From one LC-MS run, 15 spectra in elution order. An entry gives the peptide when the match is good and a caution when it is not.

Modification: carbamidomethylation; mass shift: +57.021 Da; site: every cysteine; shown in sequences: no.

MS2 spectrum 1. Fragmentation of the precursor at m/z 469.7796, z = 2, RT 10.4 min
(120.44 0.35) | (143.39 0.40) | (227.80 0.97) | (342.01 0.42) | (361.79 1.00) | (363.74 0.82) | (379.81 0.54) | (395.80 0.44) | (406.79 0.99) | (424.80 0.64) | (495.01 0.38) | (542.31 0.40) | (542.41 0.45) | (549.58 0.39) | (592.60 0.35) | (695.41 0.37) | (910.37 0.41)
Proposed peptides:
1. RSGLQIHK (confidence 50%)
2. none of these (confidence 50%)
Marked peaks: 542.31 (b(5)), 695.41 (y(6))

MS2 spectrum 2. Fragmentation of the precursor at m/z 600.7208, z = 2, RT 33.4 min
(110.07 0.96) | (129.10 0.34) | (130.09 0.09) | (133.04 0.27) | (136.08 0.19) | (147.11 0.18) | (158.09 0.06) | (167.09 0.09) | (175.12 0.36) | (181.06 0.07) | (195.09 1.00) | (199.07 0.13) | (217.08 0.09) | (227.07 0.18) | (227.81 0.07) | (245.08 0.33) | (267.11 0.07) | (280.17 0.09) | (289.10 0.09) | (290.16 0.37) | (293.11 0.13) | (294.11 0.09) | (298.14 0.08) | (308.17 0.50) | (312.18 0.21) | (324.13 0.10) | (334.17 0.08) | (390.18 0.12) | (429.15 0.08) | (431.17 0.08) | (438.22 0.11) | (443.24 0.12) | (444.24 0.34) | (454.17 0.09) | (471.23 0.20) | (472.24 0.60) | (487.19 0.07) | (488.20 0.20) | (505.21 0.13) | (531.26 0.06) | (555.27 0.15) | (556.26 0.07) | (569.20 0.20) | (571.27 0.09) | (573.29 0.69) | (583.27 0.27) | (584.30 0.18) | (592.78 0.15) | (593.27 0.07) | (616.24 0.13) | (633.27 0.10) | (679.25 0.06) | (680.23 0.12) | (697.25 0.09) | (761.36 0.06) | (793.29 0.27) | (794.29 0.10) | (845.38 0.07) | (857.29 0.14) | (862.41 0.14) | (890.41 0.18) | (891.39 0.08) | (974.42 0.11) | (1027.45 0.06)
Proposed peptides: not identified

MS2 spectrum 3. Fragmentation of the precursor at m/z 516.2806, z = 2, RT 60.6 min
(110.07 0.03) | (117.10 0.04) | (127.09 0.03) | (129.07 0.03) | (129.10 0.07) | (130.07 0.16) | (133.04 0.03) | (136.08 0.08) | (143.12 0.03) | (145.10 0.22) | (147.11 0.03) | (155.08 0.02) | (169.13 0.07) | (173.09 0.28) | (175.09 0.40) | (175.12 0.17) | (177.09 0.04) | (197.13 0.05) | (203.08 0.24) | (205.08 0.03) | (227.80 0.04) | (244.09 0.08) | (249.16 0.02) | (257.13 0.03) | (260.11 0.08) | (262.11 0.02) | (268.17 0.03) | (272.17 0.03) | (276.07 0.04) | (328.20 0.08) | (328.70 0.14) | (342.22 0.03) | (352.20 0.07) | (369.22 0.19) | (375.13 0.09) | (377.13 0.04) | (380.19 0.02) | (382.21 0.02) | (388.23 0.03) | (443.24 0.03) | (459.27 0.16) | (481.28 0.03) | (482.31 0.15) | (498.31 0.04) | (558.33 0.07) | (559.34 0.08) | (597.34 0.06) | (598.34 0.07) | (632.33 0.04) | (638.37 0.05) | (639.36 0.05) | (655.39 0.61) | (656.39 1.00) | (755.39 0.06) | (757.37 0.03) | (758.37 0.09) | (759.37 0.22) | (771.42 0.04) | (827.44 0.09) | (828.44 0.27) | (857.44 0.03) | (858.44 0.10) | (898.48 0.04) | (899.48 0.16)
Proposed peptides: unidentified

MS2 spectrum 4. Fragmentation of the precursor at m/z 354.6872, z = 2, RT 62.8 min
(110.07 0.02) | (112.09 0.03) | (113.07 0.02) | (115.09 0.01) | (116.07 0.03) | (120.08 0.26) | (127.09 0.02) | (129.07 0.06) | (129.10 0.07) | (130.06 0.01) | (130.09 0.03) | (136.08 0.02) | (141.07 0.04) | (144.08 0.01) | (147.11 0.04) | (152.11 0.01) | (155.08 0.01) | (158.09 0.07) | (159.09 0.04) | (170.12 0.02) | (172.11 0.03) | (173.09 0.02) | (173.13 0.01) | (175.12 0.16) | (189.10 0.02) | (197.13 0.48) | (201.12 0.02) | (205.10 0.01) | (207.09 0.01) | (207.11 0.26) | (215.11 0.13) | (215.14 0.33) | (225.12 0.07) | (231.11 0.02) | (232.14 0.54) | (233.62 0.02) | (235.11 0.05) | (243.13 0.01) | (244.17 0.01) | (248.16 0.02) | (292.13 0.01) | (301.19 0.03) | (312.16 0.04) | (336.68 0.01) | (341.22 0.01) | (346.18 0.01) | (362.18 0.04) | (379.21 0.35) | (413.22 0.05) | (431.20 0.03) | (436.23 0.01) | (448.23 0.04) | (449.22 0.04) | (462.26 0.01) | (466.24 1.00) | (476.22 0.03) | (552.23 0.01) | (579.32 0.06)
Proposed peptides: no peptide assigned

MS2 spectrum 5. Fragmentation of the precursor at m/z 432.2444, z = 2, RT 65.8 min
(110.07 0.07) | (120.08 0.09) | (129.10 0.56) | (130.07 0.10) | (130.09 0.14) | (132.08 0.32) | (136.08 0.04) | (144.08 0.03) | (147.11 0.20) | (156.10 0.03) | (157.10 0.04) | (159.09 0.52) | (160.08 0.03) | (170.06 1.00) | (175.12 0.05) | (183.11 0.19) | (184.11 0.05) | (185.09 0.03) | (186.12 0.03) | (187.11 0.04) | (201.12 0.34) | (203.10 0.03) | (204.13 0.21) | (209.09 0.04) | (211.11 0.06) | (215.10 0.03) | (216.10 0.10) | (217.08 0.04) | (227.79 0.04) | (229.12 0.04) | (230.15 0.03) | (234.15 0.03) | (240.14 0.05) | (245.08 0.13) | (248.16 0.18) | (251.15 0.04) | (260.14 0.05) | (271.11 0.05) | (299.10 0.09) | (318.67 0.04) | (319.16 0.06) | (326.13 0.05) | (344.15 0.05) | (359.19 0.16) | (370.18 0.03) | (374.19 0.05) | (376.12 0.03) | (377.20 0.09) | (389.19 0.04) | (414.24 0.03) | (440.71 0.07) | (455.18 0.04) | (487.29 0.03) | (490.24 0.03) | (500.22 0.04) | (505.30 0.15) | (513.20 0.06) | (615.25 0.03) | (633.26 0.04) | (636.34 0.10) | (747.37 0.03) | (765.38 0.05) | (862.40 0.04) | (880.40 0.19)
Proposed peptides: no peptide assigned
Several fragments fit a peptide of similar m/z: WEVDEMKETK (3+), giving 147.11 (y(1)), 248.16 (y(2)), 377.20 (y(3)), 505.30 (y(4)), 636.34 (y(5)), 765.38 (y(6)), 880.40 (y(7))

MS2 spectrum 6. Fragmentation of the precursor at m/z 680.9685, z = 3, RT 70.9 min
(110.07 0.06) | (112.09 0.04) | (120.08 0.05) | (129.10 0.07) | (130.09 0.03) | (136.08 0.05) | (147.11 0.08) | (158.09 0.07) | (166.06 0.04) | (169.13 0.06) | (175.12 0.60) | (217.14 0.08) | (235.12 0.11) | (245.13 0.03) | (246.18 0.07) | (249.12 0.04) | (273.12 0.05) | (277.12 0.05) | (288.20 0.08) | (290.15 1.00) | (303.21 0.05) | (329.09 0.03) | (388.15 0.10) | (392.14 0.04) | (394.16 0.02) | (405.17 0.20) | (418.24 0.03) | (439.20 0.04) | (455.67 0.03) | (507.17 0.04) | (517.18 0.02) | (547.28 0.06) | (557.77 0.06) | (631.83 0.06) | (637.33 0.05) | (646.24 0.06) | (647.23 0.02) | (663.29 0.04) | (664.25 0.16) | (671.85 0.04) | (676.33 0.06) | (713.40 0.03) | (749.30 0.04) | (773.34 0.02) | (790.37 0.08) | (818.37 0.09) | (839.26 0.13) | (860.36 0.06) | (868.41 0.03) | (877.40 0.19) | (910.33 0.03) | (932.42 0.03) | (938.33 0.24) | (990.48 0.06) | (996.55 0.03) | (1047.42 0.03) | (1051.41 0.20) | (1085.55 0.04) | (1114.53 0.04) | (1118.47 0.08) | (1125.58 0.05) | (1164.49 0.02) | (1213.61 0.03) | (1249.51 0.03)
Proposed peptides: no confident match

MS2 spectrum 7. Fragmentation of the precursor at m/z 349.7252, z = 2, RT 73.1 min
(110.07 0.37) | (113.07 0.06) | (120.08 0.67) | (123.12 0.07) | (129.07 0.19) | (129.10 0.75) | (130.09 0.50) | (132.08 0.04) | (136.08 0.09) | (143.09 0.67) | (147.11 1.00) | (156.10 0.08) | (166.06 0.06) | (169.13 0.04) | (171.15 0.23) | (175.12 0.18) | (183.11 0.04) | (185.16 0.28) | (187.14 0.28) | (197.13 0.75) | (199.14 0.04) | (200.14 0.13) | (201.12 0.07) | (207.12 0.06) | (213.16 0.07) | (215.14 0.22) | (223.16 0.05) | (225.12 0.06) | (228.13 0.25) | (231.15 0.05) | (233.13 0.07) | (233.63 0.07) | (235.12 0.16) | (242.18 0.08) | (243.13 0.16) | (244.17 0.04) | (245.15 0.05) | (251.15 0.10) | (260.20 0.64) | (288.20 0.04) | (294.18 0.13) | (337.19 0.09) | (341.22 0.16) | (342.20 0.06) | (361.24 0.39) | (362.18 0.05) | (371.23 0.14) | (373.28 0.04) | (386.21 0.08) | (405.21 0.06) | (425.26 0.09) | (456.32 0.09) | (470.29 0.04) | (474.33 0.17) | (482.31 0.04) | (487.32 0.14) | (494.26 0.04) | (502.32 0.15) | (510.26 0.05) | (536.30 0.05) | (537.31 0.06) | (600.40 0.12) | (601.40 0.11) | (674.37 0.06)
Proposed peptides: not identified

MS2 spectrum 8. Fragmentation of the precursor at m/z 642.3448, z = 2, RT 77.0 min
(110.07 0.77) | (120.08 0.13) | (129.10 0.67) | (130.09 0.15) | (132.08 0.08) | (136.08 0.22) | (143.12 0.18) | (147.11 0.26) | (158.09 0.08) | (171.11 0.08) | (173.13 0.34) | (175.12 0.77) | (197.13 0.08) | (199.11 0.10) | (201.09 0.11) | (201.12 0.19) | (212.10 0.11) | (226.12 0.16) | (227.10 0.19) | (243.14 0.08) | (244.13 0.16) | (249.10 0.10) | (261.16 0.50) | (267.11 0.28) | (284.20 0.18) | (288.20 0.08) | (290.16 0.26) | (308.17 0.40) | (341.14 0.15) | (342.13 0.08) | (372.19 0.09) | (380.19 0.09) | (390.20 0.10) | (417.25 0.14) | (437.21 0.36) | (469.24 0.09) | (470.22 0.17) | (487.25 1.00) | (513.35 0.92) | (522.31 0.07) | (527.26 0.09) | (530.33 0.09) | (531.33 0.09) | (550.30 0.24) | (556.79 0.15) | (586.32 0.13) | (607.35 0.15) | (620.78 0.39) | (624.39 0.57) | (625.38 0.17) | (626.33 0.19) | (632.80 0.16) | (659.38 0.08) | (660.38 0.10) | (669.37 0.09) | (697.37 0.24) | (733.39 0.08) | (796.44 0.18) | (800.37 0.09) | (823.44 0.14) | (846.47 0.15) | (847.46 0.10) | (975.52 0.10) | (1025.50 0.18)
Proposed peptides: no reliable match

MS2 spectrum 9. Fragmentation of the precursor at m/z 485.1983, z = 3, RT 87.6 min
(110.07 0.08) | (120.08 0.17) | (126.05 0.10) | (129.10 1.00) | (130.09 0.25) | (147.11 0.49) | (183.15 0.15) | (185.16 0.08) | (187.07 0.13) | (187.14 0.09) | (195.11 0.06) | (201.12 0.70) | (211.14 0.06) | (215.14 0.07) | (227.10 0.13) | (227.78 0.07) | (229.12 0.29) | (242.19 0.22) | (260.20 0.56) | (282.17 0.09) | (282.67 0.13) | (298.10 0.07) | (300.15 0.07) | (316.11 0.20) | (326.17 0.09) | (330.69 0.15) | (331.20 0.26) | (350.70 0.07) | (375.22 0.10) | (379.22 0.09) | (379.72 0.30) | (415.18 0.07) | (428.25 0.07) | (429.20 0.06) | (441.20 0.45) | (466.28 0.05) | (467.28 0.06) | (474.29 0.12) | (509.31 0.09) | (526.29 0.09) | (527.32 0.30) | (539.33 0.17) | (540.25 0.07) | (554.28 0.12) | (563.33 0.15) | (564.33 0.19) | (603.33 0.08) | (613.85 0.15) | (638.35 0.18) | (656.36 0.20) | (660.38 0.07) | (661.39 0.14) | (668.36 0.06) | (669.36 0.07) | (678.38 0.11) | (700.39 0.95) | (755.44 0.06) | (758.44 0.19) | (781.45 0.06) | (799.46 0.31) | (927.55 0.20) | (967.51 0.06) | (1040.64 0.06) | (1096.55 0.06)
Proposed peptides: no peptide assigned
Several fragments fit a peptide of similar m/z: VEGEIKVPEVDIK (3+), giving 147.11 (y(1)), 229.12 (b(2)), 260.20 (y(2)), 375.22 (y(3)), 415.18 (b(4)), 474.29 (y(4)), 603.33 (y(5)), 656.36 (b(6)), 700.39 (y(6)), 799.46 (y(7)), 927.55 (y(8)), 1040.64 (y(9))

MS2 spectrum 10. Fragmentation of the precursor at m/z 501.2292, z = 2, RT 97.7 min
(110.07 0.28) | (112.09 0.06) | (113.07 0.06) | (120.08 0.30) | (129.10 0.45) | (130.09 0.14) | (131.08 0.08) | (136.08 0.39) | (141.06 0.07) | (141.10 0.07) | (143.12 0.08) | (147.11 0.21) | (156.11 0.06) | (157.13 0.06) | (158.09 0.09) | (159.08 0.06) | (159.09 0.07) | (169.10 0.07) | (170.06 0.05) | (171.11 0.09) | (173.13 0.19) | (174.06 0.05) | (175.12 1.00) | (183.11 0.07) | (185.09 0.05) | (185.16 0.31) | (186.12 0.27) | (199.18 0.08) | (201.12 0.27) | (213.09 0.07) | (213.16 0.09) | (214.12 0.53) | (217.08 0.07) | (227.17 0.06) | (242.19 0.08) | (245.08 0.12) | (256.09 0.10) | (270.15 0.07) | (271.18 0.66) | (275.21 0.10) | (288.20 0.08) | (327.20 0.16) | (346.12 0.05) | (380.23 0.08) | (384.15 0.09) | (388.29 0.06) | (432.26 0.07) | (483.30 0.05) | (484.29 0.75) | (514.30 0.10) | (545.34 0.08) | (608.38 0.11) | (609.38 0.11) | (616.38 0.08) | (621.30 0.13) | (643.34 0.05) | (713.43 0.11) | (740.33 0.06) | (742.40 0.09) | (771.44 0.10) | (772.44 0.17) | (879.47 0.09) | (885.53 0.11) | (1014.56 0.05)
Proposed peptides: unknown

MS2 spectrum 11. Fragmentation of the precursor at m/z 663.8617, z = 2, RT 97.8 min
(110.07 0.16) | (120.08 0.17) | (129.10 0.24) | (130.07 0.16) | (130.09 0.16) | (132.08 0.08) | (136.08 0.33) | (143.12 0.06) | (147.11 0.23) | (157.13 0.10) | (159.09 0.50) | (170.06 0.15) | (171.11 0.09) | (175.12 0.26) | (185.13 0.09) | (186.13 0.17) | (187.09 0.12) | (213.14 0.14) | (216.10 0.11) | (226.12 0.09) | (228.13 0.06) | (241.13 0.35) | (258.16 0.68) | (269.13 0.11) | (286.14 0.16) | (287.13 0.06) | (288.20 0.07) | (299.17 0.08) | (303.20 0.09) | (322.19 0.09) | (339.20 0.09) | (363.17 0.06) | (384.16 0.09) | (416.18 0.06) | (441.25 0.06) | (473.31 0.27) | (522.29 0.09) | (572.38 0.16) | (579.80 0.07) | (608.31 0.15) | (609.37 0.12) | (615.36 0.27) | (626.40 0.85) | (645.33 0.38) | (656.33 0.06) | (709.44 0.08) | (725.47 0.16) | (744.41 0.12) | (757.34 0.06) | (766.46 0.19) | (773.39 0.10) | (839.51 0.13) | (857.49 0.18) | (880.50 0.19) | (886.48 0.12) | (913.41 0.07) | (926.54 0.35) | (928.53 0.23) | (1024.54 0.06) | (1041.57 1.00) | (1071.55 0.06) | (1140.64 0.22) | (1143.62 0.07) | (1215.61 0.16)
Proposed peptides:
1. WVDSNVPQIIR (confidence 99%)
Calculated mass: 1325.7092 Da | Bond coverage: 8 of 10 | Protein match: Anaphase-promoting complex subunit 1 (Anapc1, P53995) | Order not fixed by the main ion series: P7-I9
Marked peaks: 159.09 (imm W), 175.12 (y(1)), 258.16 (a(2)), 288.20 (y(2)), 339.20 (internal PQI), 416.18 (internal VDSN), 609.37 (y(5)-NH3), 626.40 (y(5)), 725.47 (y(6)), 839.51 (y(7)), 926.54 (y(8)), 1024.54 (y(9)-NH3), 1041.57 (y(9)), 1140.64 (y(10))

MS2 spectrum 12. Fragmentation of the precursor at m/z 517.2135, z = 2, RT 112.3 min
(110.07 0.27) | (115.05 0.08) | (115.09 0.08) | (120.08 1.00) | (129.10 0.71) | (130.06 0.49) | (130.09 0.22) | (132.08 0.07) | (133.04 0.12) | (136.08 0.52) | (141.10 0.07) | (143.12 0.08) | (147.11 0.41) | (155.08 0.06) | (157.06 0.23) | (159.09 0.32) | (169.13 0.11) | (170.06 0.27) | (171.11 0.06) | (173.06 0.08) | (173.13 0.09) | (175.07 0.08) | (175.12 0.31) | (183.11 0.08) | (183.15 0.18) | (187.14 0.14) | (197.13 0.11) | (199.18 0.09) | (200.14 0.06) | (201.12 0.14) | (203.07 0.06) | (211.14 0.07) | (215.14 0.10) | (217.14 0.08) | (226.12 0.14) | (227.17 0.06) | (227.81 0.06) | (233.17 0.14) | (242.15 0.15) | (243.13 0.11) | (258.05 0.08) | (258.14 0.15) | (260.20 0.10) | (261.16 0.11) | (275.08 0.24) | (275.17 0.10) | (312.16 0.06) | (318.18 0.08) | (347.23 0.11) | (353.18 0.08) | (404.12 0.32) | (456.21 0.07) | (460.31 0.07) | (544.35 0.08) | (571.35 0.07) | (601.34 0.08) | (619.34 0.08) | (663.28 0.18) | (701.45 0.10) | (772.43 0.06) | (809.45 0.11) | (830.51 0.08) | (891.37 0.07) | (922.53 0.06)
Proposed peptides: unassigned

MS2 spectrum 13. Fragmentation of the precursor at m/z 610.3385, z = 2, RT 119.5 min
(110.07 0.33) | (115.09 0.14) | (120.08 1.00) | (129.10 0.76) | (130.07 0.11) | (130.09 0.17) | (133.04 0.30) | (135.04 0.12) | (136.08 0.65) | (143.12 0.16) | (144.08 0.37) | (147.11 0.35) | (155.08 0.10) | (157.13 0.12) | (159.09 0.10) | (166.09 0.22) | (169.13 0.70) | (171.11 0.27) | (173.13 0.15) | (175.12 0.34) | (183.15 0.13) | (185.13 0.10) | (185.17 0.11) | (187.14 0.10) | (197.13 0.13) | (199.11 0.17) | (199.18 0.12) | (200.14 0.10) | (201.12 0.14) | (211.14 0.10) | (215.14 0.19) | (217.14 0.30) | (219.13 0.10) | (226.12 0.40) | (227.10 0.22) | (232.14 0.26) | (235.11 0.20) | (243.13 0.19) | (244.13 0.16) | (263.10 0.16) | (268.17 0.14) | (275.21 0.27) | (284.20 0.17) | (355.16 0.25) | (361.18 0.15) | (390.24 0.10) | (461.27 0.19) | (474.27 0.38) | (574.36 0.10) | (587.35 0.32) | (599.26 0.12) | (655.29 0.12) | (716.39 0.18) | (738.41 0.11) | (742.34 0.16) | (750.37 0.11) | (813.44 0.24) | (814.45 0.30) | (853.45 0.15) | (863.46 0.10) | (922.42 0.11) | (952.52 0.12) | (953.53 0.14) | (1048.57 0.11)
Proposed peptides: unknown

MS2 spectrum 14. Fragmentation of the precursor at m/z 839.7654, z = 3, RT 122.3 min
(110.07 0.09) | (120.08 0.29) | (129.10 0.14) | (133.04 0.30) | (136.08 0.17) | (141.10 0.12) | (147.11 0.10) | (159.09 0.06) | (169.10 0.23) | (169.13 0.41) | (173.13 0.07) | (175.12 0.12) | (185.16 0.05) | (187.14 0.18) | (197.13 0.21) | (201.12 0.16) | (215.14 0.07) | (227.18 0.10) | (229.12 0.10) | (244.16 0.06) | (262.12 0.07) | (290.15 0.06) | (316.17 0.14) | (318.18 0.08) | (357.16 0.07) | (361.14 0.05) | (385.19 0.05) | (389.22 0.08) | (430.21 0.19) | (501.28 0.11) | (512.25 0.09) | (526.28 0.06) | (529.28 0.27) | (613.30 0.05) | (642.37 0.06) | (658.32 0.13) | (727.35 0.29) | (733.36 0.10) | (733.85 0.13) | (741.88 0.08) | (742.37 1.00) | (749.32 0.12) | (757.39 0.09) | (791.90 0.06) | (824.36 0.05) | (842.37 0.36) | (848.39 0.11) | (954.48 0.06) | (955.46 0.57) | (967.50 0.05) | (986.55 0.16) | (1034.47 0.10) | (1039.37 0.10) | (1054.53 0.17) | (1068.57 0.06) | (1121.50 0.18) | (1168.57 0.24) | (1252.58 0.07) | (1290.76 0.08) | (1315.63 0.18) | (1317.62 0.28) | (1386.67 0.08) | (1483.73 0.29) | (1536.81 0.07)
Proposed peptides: no reliable match
Several fragments fit a peptide of similar m/z: SLCPVSWVSAWDDR (2+), giving 175.12 (y(1)), 201.12 (b(2)), 290.15 (y(2)), 749.32 (y(6)), 848.39 (y(7)), 1034.47 (y(8)), 1121.50 (y(9)), 1317.62 (y(11))

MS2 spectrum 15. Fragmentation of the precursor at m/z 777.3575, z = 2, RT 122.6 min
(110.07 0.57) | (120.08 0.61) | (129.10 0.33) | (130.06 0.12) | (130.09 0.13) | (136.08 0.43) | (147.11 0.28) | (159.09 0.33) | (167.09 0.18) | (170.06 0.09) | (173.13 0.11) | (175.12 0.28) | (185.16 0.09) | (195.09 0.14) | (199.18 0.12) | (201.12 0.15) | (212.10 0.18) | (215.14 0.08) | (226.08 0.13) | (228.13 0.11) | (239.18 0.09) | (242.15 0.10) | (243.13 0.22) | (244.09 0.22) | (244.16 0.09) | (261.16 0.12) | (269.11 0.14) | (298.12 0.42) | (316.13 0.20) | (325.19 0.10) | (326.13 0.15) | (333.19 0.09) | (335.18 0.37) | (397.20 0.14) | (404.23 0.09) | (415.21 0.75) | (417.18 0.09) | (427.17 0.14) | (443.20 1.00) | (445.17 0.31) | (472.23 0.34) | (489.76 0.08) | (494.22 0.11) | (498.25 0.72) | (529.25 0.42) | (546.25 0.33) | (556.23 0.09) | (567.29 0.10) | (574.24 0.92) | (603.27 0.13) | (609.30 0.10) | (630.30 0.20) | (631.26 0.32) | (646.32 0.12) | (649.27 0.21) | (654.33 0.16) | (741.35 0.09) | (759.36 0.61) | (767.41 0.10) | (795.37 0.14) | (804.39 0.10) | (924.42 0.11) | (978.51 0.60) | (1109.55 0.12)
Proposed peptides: no confident match

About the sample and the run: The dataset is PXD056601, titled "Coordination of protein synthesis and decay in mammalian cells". Sample source (organism): Mus musculus. FASP digestion (TCEP reduction, iodoacetamide alkylation, trypsin/LysC), C18 StageTip desalting; nanoLC on 50 cm C18 column, 150 min gradient, Orbitrap Exploris 480, data-dependent HCD acquisition, label-free quantification. Digested with trypsin. Setup: Orbitrap Exploris 480, HCD.